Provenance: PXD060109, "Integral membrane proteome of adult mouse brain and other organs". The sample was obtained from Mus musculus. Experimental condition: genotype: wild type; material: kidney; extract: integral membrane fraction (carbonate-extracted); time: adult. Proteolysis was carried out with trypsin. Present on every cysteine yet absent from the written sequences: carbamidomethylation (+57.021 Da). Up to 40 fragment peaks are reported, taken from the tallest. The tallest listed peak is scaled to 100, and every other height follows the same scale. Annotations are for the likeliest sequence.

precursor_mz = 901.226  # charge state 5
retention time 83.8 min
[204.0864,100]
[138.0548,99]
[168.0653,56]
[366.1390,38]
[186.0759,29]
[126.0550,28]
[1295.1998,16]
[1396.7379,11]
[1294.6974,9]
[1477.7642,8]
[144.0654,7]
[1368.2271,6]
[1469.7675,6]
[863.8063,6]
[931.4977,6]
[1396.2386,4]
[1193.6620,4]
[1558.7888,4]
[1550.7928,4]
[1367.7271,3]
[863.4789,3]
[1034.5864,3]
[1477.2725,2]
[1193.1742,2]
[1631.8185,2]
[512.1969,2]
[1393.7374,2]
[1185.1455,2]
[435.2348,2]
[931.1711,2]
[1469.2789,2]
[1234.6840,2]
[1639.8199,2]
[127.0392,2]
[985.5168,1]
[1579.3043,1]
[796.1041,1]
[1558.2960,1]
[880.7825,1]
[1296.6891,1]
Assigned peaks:
- HexNAc, 204.09
- HexNAc fragment, 138.05
- HexNAc-2H2O, 168.07
- HexHexNAc, 366.14
- HexNAc-H2O, 186.08
- Y1 2+ iso1, 1295.20
- Y2 2+ iso1, 1396.74
- Y1 2+, 1294.70
- Y3 2+ iso1, 1477.76
- HexNAc fragment, 144.07
- Y1 3+ iso1, 863.81
- Y2 2+, 1396.24
- Y4 2+ iso1, 1558.79
- Y1 3+, 863.48
- y8, 1034.59
- Y3 2+, 1477.27
- Y0 2+, 1193.17
- y11, 1393.74
- y3, 435.23
- Y2 3+, 931.17
- Y4 2+, 1558.30
- y10, 1296.69
Candidates, best first:
- VVLVNTTHKPFDIHVLHPYR with an N-glycan of about 2117 Da, composition not settled: 90%